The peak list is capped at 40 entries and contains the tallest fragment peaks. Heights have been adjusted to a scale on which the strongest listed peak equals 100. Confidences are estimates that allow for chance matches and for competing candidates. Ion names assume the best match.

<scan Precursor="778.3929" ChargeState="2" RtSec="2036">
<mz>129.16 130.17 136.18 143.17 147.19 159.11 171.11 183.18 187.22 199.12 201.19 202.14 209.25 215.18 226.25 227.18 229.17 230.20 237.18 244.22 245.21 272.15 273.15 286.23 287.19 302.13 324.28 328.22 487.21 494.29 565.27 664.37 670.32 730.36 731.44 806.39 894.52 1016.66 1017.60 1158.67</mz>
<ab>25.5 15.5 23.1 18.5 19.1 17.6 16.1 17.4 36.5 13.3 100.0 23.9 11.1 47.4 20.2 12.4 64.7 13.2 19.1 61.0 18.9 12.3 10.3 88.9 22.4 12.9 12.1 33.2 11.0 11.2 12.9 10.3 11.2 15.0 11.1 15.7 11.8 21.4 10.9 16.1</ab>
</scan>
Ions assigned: 129.16 [y1-H2O], 136.18 [imm. Y], 147.19 [y1], 201.19 [a2], 226.25 [y2-H2O], 229.17 [b2], 244.22 [y2], 286.23 [b3], 494.29 [y4], 664.37 [y11++], 730.36 [y6]
Peptide call: DLGLTYYHVSYPK, probability 0.99
Modified residues: none
Calculated mass: 1554.7718 Da
Intensity explained: 46%
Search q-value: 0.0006
Protein: Apolipophorins (LOC408961, A0A7M7SQ18)
Position in protein: 3240-3252
Order not shown by the fragments: D1-L2, L4-Y7, H8-V9, S10-Y11

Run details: The sample was obtained from Apis mellifera. Sample conditions: material: hemocytes; extract: cell-surface tryptic shaving peptides. Digestion was done with trypsin. The instrument was Orbitrap Exploris 240, and the fragmentation method was HCD. Fragment masses are of low resolution, good to about 0.5 m/z.